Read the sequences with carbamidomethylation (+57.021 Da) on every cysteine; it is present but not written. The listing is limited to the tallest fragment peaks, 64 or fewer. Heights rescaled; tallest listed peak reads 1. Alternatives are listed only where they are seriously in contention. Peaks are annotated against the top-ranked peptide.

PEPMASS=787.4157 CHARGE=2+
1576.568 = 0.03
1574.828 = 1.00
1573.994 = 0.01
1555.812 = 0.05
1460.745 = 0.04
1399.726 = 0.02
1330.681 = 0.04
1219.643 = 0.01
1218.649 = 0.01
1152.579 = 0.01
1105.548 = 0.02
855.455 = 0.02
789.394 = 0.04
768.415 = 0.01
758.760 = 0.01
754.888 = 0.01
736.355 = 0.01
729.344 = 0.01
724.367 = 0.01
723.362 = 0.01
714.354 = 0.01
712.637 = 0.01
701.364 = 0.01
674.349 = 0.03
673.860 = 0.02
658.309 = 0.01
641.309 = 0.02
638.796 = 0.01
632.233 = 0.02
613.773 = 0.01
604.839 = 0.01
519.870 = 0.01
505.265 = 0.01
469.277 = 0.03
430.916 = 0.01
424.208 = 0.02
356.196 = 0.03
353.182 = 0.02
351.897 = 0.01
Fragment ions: 855.455 (y6); 1105.548 (y8 +SY); 1218.649 (y9 +I); 673.860 (y10++ +Q); 1460.745 (y11 +N); 356.196 (b3 +LNQ); 469.277 (b4 +I); 714.354 (b11++); 701.364 (b6-H2O); 1219.643 (y9 isotope)
Assignment: LNQISYEDHK(hib)LK
Conf.: 0.35

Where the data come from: Sample species: Mus musculus. The study asks whether protein lactylation drives the transition from acute kidney injury to chronic kidney disease in mice. Severe and moderate ischemic AKI models (35 or 25 min bilateral renal ischemia) were compared, and the lactylome of kidney tissue was profiled over time after injury. Sample conditions: material: kidney. enzyme=trypsin. Measurements were performed with timsTOF Pro as the instrument. The peak lists were processed by MaxQuant, which moves fragments of known charge to their 1+ m/z.